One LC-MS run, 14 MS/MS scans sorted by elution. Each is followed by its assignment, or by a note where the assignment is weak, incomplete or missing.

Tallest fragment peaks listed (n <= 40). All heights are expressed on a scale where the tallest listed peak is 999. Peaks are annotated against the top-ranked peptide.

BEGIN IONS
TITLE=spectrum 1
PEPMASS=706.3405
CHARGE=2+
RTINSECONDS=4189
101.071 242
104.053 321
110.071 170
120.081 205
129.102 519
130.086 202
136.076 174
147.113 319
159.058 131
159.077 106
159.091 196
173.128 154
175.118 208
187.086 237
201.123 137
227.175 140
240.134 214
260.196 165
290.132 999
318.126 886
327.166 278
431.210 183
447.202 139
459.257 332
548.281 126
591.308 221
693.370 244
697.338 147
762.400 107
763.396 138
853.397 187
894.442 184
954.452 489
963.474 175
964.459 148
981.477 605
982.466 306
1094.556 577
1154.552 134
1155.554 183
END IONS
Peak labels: 147.113 = y1, 459.257 = y5, 693.370 = y7, 894.442 = y9, 981.477 = y10, 1094.556 = y11, 318.126 = b2, 431.210 = b3, 129.102 = y1-H2O, 130.086 = y1-NH3, 201.123 = y2-NH3, 290.132 = a2, 697.338 = prec-H2O++, 159.077 = internal-SA, 104.053 = imm(M), 110.071 = imm(H), 159.091 = imm(W)
Proposed sequence: MWLSNSPHGPSAK
Match confidence: secure, 99%
Theoretical neutral mass: 1410.6714 Da | Species: Homo sapiens

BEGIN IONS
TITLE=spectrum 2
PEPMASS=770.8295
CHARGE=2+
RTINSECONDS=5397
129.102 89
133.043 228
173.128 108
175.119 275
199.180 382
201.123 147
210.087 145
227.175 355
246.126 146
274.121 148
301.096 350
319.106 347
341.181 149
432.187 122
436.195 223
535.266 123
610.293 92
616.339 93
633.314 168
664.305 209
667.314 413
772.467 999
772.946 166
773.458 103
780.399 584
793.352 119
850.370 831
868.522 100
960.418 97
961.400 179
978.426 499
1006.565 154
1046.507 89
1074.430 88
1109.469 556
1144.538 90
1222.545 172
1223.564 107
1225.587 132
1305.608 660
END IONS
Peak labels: 175.119 = y1, 436.195 = y3, 535.266 = y4, 664.305 = y5, 793.352 = y6, 850.370 = y7, 978.426 = y8, 1109.469 = y9, 1222.545 = y10, 319.106 = b3, 432.187 = b4, 960.418 = y8-H2O, 961.400 = y8-NH3, 301.096 = b3-H2O, 173.128 = internal-VT-CO, 201.123 = internal-VT, 246.126 = internal-C[Carbamidomethyl]L-CO, 274.121 = internal-C[Carbamidomethyl]L, 133.043 = imm(C(cam))
Proposed sequence: GTC[Carbamidomethyl]LMQGEEVTC[Carbamidomethyl]R
Match confidence: secure, 99%
Theoretical neutral mass: 1539.6480 Da | Species: Homo sapiens

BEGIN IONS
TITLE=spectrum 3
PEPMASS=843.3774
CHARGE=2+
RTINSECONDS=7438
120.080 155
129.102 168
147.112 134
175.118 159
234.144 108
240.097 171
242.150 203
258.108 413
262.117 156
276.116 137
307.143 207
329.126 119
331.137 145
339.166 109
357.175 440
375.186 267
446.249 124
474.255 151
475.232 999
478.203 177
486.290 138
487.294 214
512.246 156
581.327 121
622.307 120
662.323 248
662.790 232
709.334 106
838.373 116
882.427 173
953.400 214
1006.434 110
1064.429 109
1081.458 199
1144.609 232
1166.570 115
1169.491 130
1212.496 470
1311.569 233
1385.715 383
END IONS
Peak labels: 147.112 = y1, 307.143 = y2, 475.232 = y4, 622.307 = y5, 709.334 = y6, 838.373 = y7, 953.400 = y8, 1081.458 = y9, 1212.496 = y10, 1311.569 = y11, 276.116 = b3, 375.186 = b4, 474.255 = b5, 129.102 = y1-H2O, 1064.429 = y9-NH3, 258.108 = b3-H2O, 357.175 = b4-H2O, 329.126 = internal-PAC[Carbamidomethyl], 120.080 = imm(F)
Proposed sequence: SSTVVMQDESFPAC[Carbamidomethyl]K
Match confidence: secure, 99%
Theoretical neutral mass: 1684.7437 Da

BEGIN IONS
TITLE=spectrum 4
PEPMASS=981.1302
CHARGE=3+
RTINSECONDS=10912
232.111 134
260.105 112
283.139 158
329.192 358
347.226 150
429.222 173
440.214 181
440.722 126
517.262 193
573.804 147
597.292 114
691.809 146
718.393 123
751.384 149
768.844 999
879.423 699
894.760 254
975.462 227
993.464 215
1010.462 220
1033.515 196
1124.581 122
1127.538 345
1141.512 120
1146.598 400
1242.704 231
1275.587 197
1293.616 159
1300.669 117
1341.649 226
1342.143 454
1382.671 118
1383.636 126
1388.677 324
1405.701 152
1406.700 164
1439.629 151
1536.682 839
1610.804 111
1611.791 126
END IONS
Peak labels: 329.192 = y3, 597.292 = y5, 879.423 = y8, 440.214 = y8++, 1010.462 = y9, 1141.512 = y10, 691.809 = y13++, 1439.629 = y14, 1536.682 = y15, 768.844 = y15++, 1127.538 = y22++, 1341.649 = y26++, 894.760 = y26+++, 260.105 = b2, 1405.701 = b13, 993.464 = b9-NH3, 1275.587 = b12-NH3, 1388.677 = b13-NH3, 232.111 = a2, 975.462 = prec-NH3+++, 283.139 = internal-QPG, 429.222 = internal-PPPH, 1342.143 = y26++ isotope, 1406.700 = b13 isotope
Proposed sequence: QMPPPHPPQPGQIPGPGSMMPGQHMPGR
Match confidence: probable, 90%
Theoretical neutral mass: 2940.3768 Da | Species: Homo sapiens

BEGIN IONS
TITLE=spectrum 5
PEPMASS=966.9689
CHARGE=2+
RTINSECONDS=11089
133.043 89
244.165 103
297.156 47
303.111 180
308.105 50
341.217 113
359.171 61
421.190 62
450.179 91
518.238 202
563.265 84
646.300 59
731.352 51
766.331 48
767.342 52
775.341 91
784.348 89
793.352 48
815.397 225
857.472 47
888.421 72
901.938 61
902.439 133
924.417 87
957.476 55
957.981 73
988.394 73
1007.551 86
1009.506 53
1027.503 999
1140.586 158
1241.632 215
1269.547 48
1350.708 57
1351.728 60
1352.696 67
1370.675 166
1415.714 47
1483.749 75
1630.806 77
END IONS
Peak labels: 244.165 = y2, 731.352 = y6, 1027.503 = y9, 1140.586 = y10, 1241.632 = y11, 1370.675 = y12, 1483.749 = y13, 303.111 = b3, 450.179 = b4, 563.265 = b5, 793.352 = b7, 775.341 = b7-H2O, 888.421 = b8-H2O, 297.156 = internal-PAQ, 308.105 = internal-C[Carbamidomethyl]F, 421.190 = internal-C[Carbamidomethyl]FL, 133.043 = imm(C(cam))
Proposed sequence: AAC[Carbamidomethyl]FLETLPAQEEQTPK
Match confidence: secure, 99%
Theoretical neutral mass: 1931.9299 Da | Species: Homo sapiens

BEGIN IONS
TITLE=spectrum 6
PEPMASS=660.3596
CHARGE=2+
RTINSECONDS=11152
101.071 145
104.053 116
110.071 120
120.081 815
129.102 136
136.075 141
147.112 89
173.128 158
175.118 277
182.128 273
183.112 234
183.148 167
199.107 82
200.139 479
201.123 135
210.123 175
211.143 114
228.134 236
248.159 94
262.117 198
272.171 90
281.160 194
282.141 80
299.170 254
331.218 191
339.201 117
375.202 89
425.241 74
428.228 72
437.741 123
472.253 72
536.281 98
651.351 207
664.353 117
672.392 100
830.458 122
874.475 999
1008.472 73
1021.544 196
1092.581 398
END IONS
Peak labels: 175.118 = y1, 272.171 = y2, 536.281 = y4, 874.475 = y7, 437.741 = y7++, 1021.544 = y8, 1092.581 = y9, 228.134 = b2, 299.170 = b3, 210.123 = b2-H2O, 281.160 = b3-H2O, 282.141 = b3-NH3, 428.228 = b4-H2O, 101.071 = a1, 200.139 = a2, 651.351 = prec-H2O++, 183.148 = internal-PL-CO, 199.107 = internal-TP, 211.143 = internal-PL, 339.201 = internal-PLQ, 120.081 = imm(F), 136.075 = imm(Y)
Proposed sequence: QVAFPLQYTPR
Match confidence: secure, 99%
Theoretical neutral mass: 1318.7034 Da | Species: Homo sapiens

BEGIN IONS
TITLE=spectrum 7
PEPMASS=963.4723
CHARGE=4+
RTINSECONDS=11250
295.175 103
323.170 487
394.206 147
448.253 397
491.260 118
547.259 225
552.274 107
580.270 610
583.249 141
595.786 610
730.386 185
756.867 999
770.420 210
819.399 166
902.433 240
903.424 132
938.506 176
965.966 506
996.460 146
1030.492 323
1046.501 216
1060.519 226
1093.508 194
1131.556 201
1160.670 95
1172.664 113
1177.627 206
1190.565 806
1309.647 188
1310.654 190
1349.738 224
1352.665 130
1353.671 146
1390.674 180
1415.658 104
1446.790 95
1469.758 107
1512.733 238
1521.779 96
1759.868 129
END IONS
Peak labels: 996.460 = y9, 1093.508 = y10, 547.259 = y10++, 1190.565 = y11, 595.786 = y11++, 1415.658 = y13, 1512.733 = y14, 756.867 = y14++, 1046.501 = y20++, 583.249 = b4, 1030.492 = b9, 1352.665 = b13, 1759.868 = b18, 1353.671 = y28-H2O++, 323.170 = internal-QPP, 394.206 = internal-PPAQ, 448.253 = internal-PPGPV, 491.260 = internal-PGPAPA, 580.270 = internal-PPAQGE
Proposed sequence: YYQQPPGPVPGPAPAPAAPPAQGEPPQPPPTGQSDYTK
Match confidence: uncertain, 60%

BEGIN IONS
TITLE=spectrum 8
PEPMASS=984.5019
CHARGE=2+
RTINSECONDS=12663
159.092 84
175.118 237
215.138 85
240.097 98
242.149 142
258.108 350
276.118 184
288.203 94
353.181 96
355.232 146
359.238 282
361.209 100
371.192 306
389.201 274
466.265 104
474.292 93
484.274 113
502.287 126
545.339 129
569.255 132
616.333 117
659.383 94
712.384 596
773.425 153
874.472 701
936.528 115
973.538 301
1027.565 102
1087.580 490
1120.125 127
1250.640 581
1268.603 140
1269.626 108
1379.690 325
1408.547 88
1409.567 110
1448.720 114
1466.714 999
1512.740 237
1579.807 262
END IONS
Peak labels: 175.118 = y1, 288.203 = y2, 359.238 = y3, 545.339 = y5, 659.383 = y6, 773.425 = y7, 874.472 = y8, 973.538 = y9, 1087.580 = y10, 1250.640 = y11, 1379.690 = y12, 1466.714 = y13, 1579.807 = y14, 276.118 = b3, 389.201 = b4, 502.287 = b5, 1448.720 = y13-H2O, 258.108 = b3-H2O, 371.192 = b4-H2O, 484.274 = b5-H2O, 361.209 = a4, 474.292 = a5, 215.138 = internal-TL
Proposed sequence: SSTLLSEYNVTNNSVALR
Match confidence: secure, 99%
Theoretical neutral mass: 1966.9960 Da | Species: Homo sapiens

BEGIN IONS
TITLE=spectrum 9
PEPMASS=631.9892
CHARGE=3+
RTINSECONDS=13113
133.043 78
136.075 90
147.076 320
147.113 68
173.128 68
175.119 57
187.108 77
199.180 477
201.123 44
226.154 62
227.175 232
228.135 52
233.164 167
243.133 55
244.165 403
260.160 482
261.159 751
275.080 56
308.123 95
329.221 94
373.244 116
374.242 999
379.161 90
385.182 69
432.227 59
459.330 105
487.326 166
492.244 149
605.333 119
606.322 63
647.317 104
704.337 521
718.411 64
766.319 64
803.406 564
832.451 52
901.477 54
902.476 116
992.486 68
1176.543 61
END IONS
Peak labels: 147.113 = y1, 244.165 = y2, 432.227 = y4, 647.317 = y6, 704.337 = y7, 803.406 = y8, 902.476 = y9, 1176.543 = y11, 227.175 = b2, 605.333 = b6, 718.411 = b7, 832.451 = b8, 992.486 = b9, 226.154 = y2-H2O, 199.180 = a2, 173.128 = internal-IS-CO, 201.123 = internal-IS, 228.135 = internal-LN, 275.080 = internal-NC[Carbamidomethyl], 308.123 = internal-SGY, 379.161 = internal-SGYA, 133.043 = imm(C(cam)), 136.075 = imm(Y)
Proposed sequence: LISGYALNC[Carbamidomethyl]VVGSQGMPK
Match confidence: secure, 99%
Theoretical neutral mass: 1892.9488 Da | Species: Homo sapiens

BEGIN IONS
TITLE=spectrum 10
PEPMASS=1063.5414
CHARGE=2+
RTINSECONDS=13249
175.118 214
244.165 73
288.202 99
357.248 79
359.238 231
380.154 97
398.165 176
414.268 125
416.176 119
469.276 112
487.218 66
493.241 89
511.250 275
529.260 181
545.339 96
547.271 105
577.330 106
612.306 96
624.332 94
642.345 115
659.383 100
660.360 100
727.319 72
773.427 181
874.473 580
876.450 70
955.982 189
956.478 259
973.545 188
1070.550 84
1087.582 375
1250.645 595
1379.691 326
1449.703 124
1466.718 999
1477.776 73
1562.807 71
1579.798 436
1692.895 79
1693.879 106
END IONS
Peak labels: 175.118 = y1, 288.202 = y2, 359.238 = y3, 545.339 = y5, 659.383 = y6, 773.427 = y7, 874.473 = y8, 973.545 = y9, 1087.582 = y10, 1250.645 = y11, 1379.691 = y12, 1466.718 = y13, 1579.798 = y14, 1692.895 = y15, 547.271 = b6, 660.360 = b7, 1070.550 = y10-NH3, 416.176 = b5-H2O, 529.260 = b6-H2O, 642.345 = b7-H2O
Proposed sequence: SASSTLLSEYNVTNNSVALR
Match confidence: secure, 99%
Theoretical neutral mass: 2125.0651 Da | Species: Homo sapiens

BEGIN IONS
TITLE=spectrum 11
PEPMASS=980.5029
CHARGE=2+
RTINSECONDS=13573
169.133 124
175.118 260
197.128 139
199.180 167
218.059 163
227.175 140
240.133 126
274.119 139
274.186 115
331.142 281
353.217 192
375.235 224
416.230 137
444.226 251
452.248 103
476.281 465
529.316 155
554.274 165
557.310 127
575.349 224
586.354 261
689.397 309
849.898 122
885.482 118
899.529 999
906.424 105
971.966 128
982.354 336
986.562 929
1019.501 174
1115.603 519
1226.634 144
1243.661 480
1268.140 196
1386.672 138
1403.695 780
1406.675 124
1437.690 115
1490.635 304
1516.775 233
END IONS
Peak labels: 175.118 = y1, 274.186 = y2, 375.235 = y3, 476.281 = y4, 575.349 = y5, 689.397 = y6, 899.529 = y8, 986.562 = y9, 1115.603 = y10, 1243.661 = y11, 1403.695 = y12, 1516.775 = y13, 227.175 = b2, 444.226 = b4, 557.310 = b5, 1226.634 = y11-NH3, 1386.672 = y12-NH3, 199.180 = a2, 416.230 = a4, 529.316 = a5, 218.059 = internal-GC[Carbamidomethyl], 331.142 = internal-LGC[Carbamidomethyl]
Proposed sequence: LLGC[Carbamidomethyl]LC[Carbamidomethyl]QESPINVTTVR
Match confidence: secure, 99%
Theoretical neutral mass: 1958.9918 Da | Species: Homo sapiens

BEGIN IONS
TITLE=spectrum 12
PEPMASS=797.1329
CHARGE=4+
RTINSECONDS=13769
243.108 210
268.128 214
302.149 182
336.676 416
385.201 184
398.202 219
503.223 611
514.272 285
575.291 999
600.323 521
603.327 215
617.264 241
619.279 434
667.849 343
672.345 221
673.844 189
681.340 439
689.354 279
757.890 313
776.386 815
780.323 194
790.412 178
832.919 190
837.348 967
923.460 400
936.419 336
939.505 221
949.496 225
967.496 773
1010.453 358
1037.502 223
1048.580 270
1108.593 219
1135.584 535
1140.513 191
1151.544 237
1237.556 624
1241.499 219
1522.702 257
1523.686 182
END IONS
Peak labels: 243.108 = y2, 503.223 = y4, 617.264 = y5, 780.323 = y6, 837.348 = y7, 936.419 = y8, 1140.513 = y10, 1237.556 = y11, 619.279 = y11++, 1522.702 = y14, 575.291 = b5, 672.345 = b6, 336.676 = b6++, 385.201 = b7++, 967.496 = b9, 1135.584 = b11, 757.890 = b15-H2O++, 939.505 = a9, 302.149 = internal-PGF, 398.202 = internal-PATQ
Proposed sequence: RPSYAPPPTPAPATQMPSTPGFVGYNPYSH
Match confidence: probable, 90%
Theoretical neutral mass: 3184.5077 Da | Species: Homo sapiens

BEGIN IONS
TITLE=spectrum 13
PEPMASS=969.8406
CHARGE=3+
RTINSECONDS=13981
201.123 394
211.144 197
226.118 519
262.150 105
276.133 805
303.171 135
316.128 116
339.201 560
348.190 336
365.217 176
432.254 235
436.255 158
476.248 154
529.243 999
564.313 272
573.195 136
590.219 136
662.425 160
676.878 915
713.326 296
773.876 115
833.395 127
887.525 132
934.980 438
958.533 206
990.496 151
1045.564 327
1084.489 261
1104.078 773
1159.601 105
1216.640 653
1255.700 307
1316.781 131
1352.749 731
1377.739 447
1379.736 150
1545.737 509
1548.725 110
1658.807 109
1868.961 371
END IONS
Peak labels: 529.243 = y5, 713.326 = y7, 1084.489 = y10, 1545.737 = y14, 1658.807 = y15, 1868.961 = y17, 934.980 = y17++, 1104.078 = y20++, 1216.640 = y22++, 201.123 = b2, 348.190 = b3, 476.248 = b4, 1379.736 = b25++, 990.496 = y18-NH3++, 1159.601 = y21-NH3++, 211.144 = internal-PL, 226.118 = internal-QP, 276.133 = internal-FQ, 339.201 = internal-QPL, 436.255 = internal-PQPL, 564.313 = internal-PQPLQ, 662.425 = internal-PLQPLL
Proposed sequence: SLFQPQPLQPLLPVQHPHHPSPPQGM
Match confidence: probable, 90%
Theoretical neutral mass: 2906.5014 Da | Species: Homo sapiens

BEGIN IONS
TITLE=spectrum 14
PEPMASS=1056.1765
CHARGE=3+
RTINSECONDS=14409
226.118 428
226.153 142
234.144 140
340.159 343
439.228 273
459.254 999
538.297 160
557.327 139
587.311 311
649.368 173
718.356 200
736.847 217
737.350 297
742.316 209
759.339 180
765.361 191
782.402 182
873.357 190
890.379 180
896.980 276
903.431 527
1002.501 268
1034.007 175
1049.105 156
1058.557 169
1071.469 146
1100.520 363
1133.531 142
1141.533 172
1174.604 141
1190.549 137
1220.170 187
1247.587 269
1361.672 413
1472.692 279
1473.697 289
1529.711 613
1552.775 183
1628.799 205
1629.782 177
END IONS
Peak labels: 234.144 = y2, 459.254 = y4, 587.311 = y6, 718.356 = y7, 903.431 = y9, 1002.501 = y10, 1133.531 = y11, 1190.549 = y12, 1247.587 = y13, 1472.692 = y15, 736.847 = y15++, 1529.711 = y16, 765.361 = y16++, 1628.799 = y17, 1034.007 = y21++, 759.339 = b8, 890.379 = b9, 1100.520 = b11, 742.316 = b8-NH3, 873.357 = b9-NH3, 226.118 = internal-PQ, 340.159 = internal-PQN, 439.228 = internal-PQNV, 538.297 = internal-PQNVV, 649.368 = internal-PLPQNV, 737.350 = y15++ isotope, 1473.697 = y15 isotope
Proposed sequence: MGNAQTGVMPLPQNVVGPQGGMVGQMGAPQSK
Match confidence: probable, 90%
Theoretical neutral mass: 3165.5192 Da | Species: Homo sapiens

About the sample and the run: Sampled organism(s): Homo sapiens. The sample: strain: K562; treatment: none (nuclear proteome); extract: nuclear extract, FASP digest; method: label-free, SAX fractionation; fraction: SAX pH 11. MS/MS fragmentation: HCD.